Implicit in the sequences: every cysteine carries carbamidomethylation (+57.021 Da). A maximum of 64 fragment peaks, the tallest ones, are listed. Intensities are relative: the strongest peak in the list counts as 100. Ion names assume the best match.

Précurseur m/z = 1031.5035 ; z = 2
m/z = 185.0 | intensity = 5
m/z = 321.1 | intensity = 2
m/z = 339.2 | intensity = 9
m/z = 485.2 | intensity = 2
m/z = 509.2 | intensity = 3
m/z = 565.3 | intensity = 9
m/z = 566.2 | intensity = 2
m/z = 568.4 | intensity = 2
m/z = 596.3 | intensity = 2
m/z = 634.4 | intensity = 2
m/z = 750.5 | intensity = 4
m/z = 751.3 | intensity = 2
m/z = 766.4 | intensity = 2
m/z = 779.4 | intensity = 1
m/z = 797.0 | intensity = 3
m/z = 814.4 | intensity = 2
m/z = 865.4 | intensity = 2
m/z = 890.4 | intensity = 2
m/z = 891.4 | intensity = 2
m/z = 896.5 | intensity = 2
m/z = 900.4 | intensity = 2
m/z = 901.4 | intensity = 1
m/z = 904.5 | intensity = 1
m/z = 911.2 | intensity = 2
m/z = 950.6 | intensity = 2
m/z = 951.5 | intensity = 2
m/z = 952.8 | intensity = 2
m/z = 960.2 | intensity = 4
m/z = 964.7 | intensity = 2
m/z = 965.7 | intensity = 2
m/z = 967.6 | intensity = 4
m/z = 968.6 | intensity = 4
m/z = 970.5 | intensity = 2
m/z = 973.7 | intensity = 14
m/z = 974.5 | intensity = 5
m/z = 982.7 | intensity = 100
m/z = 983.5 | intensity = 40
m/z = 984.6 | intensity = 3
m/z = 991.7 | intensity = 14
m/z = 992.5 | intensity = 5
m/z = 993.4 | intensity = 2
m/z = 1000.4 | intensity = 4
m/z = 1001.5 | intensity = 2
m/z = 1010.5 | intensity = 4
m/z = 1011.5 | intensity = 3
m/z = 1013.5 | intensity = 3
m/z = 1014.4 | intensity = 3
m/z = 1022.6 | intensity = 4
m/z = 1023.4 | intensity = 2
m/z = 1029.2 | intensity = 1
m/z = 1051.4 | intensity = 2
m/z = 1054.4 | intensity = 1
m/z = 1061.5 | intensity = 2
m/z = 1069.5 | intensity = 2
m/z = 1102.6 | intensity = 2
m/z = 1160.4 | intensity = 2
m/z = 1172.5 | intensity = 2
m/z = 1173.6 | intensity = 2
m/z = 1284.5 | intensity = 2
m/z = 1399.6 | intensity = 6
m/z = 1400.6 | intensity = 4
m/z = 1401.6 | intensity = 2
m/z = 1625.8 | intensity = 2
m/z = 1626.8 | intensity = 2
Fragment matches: 339.2 y3, 565.3 y5, 1011.5 y8, 509.2 b6, 596.3 b7, 766.4 b9, 1051.4 b12, 1069.5 y10-H3PO4, 797.0 y15-H3PO4²⁺, 950.6 y18-H2O²⁺, 1399.6 b15-H3PO4, 1625.8 b17-H3PO4, 890.4 b19-H3PO4²⁺, 982.7 p-H3PO4²⁺, 1022.6 p-H2O²⁺, 566.2 y5+i, 1400.6 b15-H3PO4+i, 1626.8 b17-H3PO4+i
Proposed sequence: SGGGLHSVAEGVR[Label:13C(6)15N(4)]LS[Phospho]PEPGR[Label:13C(6)15N(4)]
P(correct): 99%
Explained intensity: 49%
Bonds covered: 6 of 19
Measured neutral mass: 2060.992 Da
Order taken from the database: S1-H6, V8-A9, E10-V12, R13-S15, P16-E17, P18-R20

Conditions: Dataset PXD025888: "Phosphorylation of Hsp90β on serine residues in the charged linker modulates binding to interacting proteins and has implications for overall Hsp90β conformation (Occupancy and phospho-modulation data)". In terms of species, the sample is from Homo sapiens. MS/MS acquired on Orbitrap Fusion. Fragment masses are of low resolution, good to about 0.5 m/z.